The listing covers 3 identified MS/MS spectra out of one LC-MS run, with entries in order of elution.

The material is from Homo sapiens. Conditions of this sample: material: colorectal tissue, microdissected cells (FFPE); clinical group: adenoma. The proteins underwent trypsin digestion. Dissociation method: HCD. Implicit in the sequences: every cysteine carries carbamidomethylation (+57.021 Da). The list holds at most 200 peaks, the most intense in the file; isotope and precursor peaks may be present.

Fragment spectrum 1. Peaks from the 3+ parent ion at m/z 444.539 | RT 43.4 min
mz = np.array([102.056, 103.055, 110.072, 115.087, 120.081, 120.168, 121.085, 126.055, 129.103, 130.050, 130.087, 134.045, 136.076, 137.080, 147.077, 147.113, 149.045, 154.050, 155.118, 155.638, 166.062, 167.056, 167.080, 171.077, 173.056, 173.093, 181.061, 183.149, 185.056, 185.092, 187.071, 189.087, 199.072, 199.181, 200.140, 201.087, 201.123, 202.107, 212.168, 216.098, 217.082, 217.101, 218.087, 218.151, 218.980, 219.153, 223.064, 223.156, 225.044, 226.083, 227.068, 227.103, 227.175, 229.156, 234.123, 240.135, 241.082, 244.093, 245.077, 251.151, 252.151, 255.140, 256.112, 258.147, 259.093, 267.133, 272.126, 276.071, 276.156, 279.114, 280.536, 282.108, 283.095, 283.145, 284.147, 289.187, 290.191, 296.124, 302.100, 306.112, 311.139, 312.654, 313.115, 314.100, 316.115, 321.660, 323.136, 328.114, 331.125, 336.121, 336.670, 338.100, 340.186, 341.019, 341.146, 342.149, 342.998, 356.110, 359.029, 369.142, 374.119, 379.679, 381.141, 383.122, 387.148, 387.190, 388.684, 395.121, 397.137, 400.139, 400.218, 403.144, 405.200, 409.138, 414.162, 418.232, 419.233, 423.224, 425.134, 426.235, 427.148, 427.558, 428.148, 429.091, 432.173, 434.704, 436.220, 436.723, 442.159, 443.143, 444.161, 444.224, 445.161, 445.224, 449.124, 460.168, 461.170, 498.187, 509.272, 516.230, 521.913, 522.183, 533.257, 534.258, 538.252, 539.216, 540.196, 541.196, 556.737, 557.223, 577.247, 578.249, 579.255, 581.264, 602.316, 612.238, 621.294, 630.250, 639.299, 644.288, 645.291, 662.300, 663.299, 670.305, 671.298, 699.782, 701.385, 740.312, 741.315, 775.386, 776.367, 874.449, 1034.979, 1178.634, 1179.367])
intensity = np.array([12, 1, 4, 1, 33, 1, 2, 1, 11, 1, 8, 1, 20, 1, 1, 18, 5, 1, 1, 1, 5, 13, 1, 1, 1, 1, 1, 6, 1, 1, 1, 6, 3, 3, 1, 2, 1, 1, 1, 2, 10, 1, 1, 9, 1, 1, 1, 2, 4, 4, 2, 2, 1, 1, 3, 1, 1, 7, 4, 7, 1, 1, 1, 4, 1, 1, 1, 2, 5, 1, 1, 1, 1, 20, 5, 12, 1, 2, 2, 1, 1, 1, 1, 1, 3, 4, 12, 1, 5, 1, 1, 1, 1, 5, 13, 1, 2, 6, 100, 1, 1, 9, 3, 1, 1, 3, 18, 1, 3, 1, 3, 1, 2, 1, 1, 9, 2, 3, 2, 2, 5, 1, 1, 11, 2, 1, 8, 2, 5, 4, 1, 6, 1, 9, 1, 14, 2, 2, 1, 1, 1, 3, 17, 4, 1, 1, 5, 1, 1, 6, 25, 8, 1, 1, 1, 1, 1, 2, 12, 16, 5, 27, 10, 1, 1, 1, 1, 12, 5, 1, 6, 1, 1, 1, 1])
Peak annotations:
147.11 → y1 +K
218.15 → y2 +A
289.19 → y3 +A
418.23 → y4 +E
533.26 → y5 +N(+0.98)
267.13 → y5++
662.30 → y6 +E
775.39 → y7 +I
217.08 → b2 +SE
331.13 → b3 +N
460.17 → b4 +E
557.22 → b5 +P
670.31 → b6 +I
129.10 → y1-H2O
130.09 → y1-NH3
200.14 → y2-H2O
201.12 → y2-NH3
400.22 → y4-H2O
516.23 → y5-NH3
644.29 → y6-H2O
379.68 → y7-NH3++
199.07 → b2-H2O
313.12 → b3-H2O
314.10 → b3-NH3
442.16 → b4-H2O
539.22 → b5-H2O
540.20 → b5-NH3
189.09 → a2
432.17 → a4
272.13 → internal-EAA
316.12 → internal-N(+0.98)EA
323.14 → internal-NEP-H2O
340.19 → internal-EPI
341.15 → internal-NEP
356.11 → internal-EN(+0.98)E-H2O
374.12 → internal-EN(+0.98)E
445.16 → internal-EN(+0.98)EA
102.06 → Imm-E
218.09 → b2 13C
219.15 → y2 13C
290.19 → y3 13C
342.15 → internal-NEP 13C
419.23 → y4 13C
461.17 → b4 13C
534.26 → y5 13C
541.20 → b5-NH3 13C
645.29 → y6-H2O 13C
663.30 → y6 13C
Peptide call: SENEPIEN(+0.98)EAAK
Confidence in the match: almost certain, 99%
Competing matches: none close
Molecular formula: C54H86N14O25 | Theoretical neutral mass: 1330.5889 Da | Species: Homo sapiens | Neutral mass: 1330.595 Da

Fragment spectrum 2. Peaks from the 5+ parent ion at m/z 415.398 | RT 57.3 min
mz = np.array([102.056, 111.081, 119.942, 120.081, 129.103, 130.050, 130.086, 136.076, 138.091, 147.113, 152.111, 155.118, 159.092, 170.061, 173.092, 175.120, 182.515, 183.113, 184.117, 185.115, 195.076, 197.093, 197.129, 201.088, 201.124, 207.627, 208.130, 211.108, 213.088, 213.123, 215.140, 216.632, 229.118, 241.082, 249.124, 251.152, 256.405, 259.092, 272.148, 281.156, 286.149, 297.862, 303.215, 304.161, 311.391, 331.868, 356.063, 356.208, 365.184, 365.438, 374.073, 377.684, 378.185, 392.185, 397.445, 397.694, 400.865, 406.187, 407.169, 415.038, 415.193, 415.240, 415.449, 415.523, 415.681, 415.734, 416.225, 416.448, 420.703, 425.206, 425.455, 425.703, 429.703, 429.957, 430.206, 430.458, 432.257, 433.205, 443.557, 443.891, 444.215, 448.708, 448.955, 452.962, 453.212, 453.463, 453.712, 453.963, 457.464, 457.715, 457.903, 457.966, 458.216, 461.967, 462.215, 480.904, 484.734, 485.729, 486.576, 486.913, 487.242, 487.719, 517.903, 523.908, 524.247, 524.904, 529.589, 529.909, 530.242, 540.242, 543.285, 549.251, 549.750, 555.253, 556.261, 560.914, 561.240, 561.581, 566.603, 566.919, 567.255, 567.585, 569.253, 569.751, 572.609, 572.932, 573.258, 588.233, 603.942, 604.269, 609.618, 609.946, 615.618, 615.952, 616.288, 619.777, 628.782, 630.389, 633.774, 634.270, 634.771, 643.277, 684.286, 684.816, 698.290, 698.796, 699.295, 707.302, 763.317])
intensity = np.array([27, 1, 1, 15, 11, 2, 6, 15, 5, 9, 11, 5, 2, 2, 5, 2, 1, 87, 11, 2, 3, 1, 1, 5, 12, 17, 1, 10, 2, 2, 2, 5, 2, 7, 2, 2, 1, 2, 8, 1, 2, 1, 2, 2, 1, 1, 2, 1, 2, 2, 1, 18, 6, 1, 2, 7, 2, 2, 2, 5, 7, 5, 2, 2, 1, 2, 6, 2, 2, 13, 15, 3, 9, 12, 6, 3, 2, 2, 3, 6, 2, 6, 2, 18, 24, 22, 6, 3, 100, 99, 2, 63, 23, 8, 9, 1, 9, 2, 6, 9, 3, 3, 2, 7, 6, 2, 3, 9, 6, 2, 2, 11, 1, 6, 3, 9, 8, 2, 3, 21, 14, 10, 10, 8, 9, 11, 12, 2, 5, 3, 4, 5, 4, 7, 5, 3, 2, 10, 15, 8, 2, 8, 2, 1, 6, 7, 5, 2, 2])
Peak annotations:
147.11 → y1 +K
303.22 → y2 +R
152.11 → y2++
432.26 → y3 +E
216.63 → y3++
281.16 → y4++ +E
443.56 → y9+++
486.58 → y10+++ +E
529.59 → y11+++ +E
572.61 → y12+++ +E
615.62 → y13+++ +E
229.12 → b2 +EV
129.10 → y1-H2O
130.09 → y1-NH3
207.63 → y3-H2O++
543.29 → y4-H2O
272.15 → y4-H2O++
211.11 → b2-H2O
102.06 → a1
201.12 → a2
136.08 → Imm-Y
208.13 → y3-H2O++ 13C
486.91 → y10+++ 13C
615.95 → y13+++ 13C
616.29 → y13+++ 13C2
Peptide call: EVEEEERRYYEEERK
Confidence in the match: almost certain, 99%
Competing matches: none close
Molecular formula: C87H133N25O34 | Theoretical neutral mass: 2071.9447 Da | Species: Homo sapiens | Neutral mass: 2071.954 Da

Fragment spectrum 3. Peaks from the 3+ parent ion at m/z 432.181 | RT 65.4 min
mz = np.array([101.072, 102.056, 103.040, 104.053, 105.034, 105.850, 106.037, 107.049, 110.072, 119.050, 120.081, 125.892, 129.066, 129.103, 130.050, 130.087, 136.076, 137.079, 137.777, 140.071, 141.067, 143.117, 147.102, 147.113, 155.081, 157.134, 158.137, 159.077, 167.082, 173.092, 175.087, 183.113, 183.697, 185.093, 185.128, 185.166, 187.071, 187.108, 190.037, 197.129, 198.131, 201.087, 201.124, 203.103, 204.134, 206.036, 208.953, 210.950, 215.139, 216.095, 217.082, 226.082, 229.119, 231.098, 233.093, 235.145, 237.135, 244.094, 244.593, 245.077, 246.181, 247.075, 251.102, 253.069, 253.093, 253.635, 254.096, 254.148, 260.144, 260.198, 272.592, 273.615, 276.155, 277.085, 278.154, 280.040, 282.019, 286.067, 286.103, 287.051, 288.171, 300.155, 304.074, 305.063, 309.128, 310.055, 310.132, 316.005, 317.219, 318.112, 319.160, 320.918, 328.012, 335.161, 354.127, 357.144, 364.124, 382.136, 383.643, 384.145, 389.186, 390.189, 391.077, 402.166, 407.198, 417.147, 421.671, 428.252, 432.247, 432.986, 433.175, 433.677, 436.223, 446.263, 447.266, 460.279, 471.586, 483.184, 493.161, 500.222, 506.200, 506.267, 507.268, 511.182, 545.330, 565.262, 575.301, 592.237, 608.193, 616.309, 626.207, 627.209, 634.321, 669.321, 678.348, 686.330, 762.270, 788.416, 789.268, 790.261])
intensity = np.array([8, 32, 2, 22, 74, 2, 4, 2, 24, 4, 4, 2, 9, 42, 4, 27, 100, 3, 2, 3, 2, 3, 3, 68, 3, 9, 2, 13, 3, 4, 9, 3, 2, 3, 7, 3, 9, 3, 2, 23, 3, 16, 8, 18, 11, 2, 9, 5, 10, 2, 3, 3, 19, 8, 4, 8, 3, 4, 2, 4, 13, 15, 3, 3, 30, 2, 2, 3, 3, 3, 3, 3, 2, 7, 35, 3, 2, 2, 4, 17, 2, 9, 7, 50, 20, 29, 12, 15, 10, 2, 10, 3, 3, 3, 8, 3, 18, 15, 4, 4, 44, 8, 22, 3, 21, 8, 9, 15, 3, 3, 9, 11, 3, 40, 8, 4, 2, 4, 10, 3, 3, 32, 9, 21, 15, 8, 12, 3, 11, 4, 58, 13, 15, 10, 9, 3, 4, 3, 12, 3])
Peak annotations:
147.11 → y1 +K
278.15 → y2 +M
407.20 → y3 +E
506.27 → y4 +V
253.64 → y4++
669.32 → y5 +Y
253.09 → b2 +HD
382.14 → b3 +E
511.18 → b4 +E
626.21 → b5 +D
789.27 → b6 +Y
129.10 → y1-H2O
130.09 → y1-NH3
260.14 → y2-H2O
389.19 → y3-H2O
364.12 → b3-H2O
608.19 → b5-H2O
483.18 → a4
102.06 → Imm-E
104.05 → Imm-M
110.07 → Imm-H
136.08 → Imm-Y
137.08 → Imm-Y 13C
254.10 → b2 13C
390.19 → y3-H2O 13C
507.27 → y4 13C
627.21 → b5 13C
Peptide call: HDEEDYVEMK
Confidence in the match: almost certain, 99%
Competing matches: none close
Molecular formula: C54H79N13O22S | Theoretical neutral mass: 1293.5183 Da | Species: Homo sapiens | Neutral mass: 1293.521 Da